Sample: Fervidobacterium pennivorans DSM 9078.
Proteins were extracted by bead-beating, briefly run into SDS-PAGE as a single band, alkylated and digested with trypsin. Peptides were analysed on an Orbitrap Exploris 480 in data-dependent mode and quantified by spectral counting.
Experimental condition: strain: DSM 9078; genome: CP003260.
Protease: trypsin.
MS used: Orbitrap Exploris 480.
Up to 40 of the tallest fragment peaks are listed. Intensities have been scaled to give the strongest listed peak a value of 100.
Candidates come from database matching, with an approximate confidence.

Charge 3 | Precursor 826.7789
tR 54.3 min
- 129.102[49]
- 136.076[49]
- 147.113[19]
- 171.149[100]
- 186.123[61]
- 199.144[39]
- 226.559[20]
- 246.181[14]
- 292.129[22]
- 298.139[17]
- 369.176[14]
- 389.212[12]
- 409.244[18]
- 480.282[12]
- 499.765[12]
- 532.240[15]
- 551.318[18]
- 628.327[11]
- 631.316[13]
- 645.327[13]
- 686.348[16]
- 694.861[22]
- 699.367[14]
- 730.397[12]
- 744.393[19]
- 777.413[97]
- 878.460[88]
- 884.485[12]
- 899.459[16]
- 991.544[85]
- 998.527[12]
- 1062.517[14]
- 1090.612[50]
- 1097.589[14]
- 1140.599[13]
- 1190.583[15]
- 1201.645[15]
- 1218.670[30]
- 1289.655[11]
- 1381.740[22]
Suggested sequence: VVGKDEAGKNVYQVITPEAAYVK
Estimated confidence: 99%
Mods: none
Formula: C112H180N28O35
Backbone bonds with an ion: 16 of 22
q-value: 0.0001
Protein match: 5'-nucleotidase/2',3'-cyclic phosphodiesterase-like hydrolase (Ferpe_0915, H9UBY3)
Protein positions: 283-305
Species: Fervidobacterium pennivorans
Marked peaks:
- 129.102[49] [y1-H2O+]
- 136.076[49] [Imm-Y]
- 147.113[19] [y1+]
- 171.149[100] [a2+]
- 186.123[61] [internal-GK]
- 199.144[39] [b2+]
- 226.559[20] [n/a]
- 246.181[14] [y2+]
- 292.129[22] [internal-YQ]
- 298.139[17] [internal-PEA]
- 369.176[14] [internal-PEAA]
- 389.212[12] [y7++]
- 409.244[18] [y3+]
- 480.282[12] [y4+]
- 499.765[12] [b10++]
- 532.240[15] [internal-PEAAY]
- 551.318[18] [y5+]
- 628.327[11] [b6+]
- 631.316[13] [n/a]
- 645.327[13] [n/a]
- 686.348[16] [b13-NH3++]
- 694.861[22] [b13++]
- 699.367[14] [b7+]
- 730.397[12] [n/a]
- 744.393[19] [b14++]
- 777.413[97] [y7+]
- 878.460[88] [y8+]
- 884.485[12] [b9+]
- 899.459[16] [n/a]
- 991.544[85] [y9+]
- 998.527[12] [b10+]
- 1062.517[14] [n/a]
- 1090.612[50] [y10+]
- 1097.589[14] [b11+]
- 1140.599[13] [y21++]
- 1190.583[15] [n/a]
- 1201.645[15] [y11-NH3+]
- 1218.670[30] [y11+]
- 1289.655[11] [n/a]
- 1381.740[22] [y12+]